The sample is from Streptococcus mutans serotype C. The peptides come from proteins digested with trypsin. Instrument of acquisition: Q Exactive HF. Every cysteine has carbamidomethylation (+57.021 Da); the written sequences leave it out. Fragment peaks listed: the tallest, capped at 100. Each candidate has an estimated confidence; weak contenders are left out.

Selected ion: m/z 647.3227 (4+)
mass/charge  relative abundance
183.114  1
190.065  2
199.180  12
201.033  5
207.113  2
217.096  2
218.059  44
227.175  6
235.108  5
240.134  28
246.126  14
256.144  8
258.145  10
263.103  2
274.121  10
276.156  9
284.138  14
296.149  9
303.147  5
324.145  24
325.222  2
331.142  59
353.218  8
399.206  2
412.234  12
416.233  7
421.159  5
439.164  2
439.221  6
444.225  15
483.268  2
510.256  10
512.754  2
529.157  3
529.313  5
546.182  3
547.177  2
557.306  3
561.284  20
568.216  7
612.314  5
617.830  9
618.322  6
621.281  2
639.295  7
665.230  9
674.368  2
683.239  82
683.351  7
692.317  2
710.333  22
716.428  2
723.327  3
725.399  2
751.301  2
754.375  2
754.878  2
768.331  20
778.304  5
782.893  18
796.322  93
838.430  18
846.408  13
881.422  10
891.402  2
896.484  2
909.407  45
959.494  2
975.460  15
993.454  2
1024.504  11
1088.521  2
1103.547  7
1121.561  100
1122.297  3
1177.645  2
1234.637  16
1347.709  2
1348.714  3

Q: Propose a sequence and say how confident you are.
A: HWDEDILLGCILPWKAEAYEK - confident, 99%

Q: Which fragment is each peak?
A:
190.07,internal GC-CO
199.18,internal IL-CO
207.11,internal AY-CO
218.06,internal GC
227.18,internal IL
235.11,internal AY
246.13,internal CI-CO
256.14,internal PW-CO
258.15,y2-H2O
274.12,internal CI
276.16,y2
284.14,internal PW
296.15,a2
324.15,b2
331.14,internal LGC
412.23,internal PWK
421.16,b3-H2O
439.16,b3
439.22,y3
444.23,internal LLGC
483.27,internal PWKA
510.26,y4
512.75,y8++
546.18,internal WDED
561.28,y9++
568.22,b4
612.31,internal PWKAE
617.83,y10++
621.28,y5-H2O
639.30,y5
665.23,b5-H2O
674.37,y11++
683.24,b5
683.35,internal PWKAEA
692.32,y6-H2O
710.33,y6
754.38,y12++
754.88,y12++ iso1
768.33,a6
778.30,b6-H2O
782.89,y13++
796.32,b6
838.43,y7
891.40,b7-H2O
909.41,b7
1024.50,y8
1103.55,y9-H2O
1121.56,y9
1234.64,y10
1347.71,y11
1348.71,y11 iso1

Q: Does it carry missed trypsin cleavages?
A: 1 (after K15).